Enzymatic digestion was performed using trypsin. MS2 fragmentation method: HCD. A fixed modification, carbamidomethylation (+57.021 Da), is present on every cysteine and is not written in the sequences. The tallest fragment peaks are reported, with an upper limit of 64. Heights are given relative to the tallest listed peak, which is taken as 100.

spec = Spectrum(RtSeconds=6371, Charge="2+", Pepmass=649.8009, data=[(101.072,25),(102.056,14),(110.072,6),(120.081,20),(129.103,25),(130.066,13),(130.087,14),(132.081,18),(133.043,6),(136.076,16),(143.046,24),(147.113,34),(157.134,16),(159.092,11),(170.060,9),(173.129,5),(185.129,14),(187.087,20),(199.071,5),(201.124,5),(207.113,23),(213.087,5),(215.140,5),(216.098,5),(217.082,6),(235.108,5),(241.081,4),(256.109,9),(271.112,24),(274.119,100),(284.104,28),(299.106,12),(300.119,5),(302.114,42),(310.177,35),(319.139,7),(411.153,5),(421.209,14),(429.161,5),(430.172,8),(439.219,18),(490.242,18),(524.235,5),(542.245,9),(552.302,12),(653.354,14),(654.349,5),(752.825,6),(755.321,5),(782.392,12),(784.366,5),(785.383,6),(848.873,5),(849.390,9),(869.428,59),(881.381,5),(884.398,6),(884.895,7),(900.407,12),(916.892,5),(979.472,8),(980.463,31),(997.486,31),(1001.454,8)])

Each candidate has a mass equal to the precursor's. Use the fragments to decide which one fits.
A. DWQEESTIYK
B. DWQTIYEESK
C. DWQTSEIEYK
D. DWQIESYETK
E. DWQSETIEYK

Choose E, DWQSETIEYK.

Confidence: 0.99
Fragment matches:
ion	m/z
imm Q	101.07
imm E	102.06
y1-18	129.10
y1-17	130.09
imm Y	136.08
y1	147.11
imm W	159.09
int SE-18	199.07
int TI	215.14
int QS	216.10
int SE	217.08
a2	274.12
b2-18	284.10
b2	302.11
y2	310.18
y3-18	421.21
b3	430.17
y3	439.22
y8-18^2	490.24
y4	552.30
y5	653.35
y6	782.39
y7	869.43
y8-18	979.47
y8-17	980.46
y8	997.49